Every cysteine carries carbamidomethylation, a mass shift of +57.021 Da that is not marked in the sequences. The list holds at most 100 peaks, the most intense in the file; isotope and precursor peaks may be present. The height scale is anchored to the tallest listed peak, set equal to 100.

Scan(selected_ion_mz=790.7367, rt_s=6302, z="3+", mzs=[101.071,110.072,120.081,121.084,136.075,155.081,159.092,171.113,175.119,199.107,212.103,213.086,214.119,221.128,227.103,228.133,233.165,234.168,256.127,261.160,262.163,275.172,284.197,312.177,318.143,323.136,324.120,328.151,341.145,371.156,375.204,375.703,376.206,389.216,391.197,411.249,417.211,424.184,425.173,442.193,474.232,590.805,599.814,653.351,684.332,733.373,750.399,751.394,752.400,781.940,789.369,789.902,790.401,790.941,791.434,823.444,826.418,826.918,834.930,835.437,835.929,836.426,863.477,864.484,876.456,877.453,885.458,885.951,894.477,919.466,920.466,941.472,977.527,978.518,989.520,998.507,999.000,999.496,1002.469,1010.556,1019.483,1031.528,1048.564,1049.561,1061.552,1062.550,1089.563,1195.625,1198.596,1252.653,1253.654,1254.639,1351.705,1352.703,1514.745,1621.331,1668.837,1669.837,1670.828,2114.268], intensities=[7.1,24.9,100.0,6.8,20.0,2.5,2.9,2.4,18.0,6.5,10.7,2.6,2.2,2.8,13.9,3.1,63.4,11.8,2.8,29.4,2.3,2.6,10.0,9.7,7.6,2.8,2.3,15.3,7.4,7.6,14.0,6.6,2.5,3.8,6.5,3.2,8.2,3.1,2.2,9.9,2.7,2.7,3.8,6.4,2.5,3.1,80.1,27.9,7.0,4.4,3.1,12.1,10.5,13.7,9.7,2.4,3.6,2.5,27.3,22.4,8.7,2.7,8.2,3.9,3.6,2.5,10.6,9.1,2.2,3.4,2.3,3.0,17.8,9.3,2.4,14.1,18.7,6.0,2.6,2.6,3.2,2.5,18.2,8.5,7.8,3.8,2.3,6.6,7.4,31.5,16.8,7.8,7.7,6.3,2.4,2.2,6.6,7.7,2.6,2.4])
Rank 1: FINPETPGYVGFANLPNQVHR [firm]
Molecular formula: C109H160N30O30 | Theoretical neutral mass: 2369.1917 Da | Error: -1.4 ppm | Intensity explained: 73% | Bonds covered: 15 of 20 | From protein: Septin-2 (SEPTIN2, Q15019) | Precursor neutral mass: 2369.188 Da
Peaks accounted for: 101.071 imm(Q); 110.072 imm(H); 120.081 imm(F); 121.084 imm(F)+i; 136.075 imm(Y); 155.081 int. PG; 171.113 int. TP-28; 175.119 y1; 199.107 int. TP; 212.103 int. NP; 227.103 int. PE; 228.133 int. IN; 233.165 a2; 234.168 a2+i; 256.127 int. TPG; 261.160 b2; 262.163 b2+i; 312.177 y2; 318.143 int. PGY; 323.136 int. NPE-18; 328.151 int. PET; 341.145 int. NPE; 375.204 b3; 376.206 b3+i; 411.249 y3; 417.211 int. PGYV; 442.193 int. NPET; 474.232 int. PGYVG; 653.351 y5; 684.332 b6-18; 733.373 y6-17; 750.399 y6; 826.418 y15-17(2+); 826.918 y15-17(2+)+i; 834.930 y15(2+); 835.437 y15(2+)+i; 863.477 y7; 864.484 y7+i; 876.456 y16-18(2+); 885.458 y16(2+); 941.472 y17-17(2+); 977.527 y8; 998.507 y18(2+); 999.000 y18(2+)+i; 999.496 y18(2+)+2i; 1002.469 b9-17; 1019.483 b9; 1031.528 y9-17; 1048.564 y9; 1049.561 y9+i; 1195.625 y10; 1252.653 y11; 1253.654 y11+i

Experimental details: Sample from Homo sapiens. Fragmentation | HCD.